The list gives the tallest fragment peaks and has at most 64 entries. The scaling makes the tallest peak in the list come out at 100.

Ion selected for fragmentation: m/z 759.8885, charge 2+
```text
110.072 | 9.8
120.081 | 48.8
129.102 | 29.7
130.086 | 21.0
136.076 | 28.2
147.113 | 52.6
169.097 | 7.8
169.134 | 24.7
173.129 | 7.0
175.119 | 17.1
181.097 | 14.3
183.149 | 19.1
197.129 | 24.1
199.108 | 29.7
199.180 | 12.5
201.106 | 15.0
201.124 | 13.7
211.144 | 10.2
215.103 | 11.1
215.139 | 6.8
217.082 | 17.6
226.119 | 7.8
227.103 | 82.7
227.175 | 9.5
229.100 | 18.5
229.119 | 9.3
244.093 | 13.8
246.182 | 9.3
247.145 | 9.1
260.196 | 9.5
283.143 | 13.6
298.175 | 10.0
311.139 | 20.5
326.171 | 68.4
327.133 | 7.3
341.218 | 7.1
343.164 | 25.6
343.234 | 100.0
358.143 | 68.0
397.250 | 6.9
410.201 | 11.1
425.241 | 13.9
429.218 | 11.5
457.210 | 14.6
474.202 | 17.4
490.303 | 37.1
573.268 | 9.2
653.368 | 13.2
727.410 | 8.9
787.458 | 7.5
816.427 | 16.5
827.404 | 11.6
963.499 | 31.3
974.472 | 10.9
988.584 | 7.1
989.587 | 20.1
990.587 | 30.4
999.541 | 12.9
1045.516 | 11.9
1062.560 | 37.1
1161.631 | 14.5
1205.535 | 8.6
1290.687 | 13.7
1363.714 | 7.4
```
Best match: MPEVVFYYFPVK (99%)
Modified residues: none; Observed mass: 1517.762 Da
Marked peaks: [(120.081, "imm F"), (129.102, "y1-H2O"), (130.086, "y1-NH3"), (136.076, "imm Y"), (147.113, "y1"), (169.134, "internal-PV-CO"), (197.129, "internal-PV"), (199.108, "internal-PE-CO"), (201.106, "a2"), (201.124, "internal-EV-CO"), (227.103, "internal-PE"), (229.100, "b2"), (229.119, "internal-EV"), (246.182, "y2"), (247.145, "internal-VF"), (283.143, "internal-FY-CO"), (311.139, "internal-FY"), (326.171, "internal-PEV"), (327.133, "internal-YY"), (343.234, "y3"), (358.143, "b3"), (425.241, "internal-PEVV"), (429.218, "a4"), (457.210, "b4"), (474.202, "internal-FYY"), (490.303, "y4"), (573.268, "internal-VFYY"), (653.368, "y5"), (816.427, "y6"), (963.499, "y7"), (1062.560, "y8"), (1161.631, "y9"), (1290.687, "y10")]

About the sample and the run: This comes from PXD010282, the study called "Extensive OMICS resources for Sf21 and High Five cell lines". Species in the dataset: Spodoptera frugiperda and Trichoplusia ni. Conditions of this sample: strain: Sf21; material: cells; extract: tryptic peptides, high pH reversed-phase prefractionated; method: MaxQuant Andromeda peak list, HCD FTMS. Digest: trypsin. Multiply charged fragments may be listed at their singly charged m/z, since the data were charge-deconvoluted.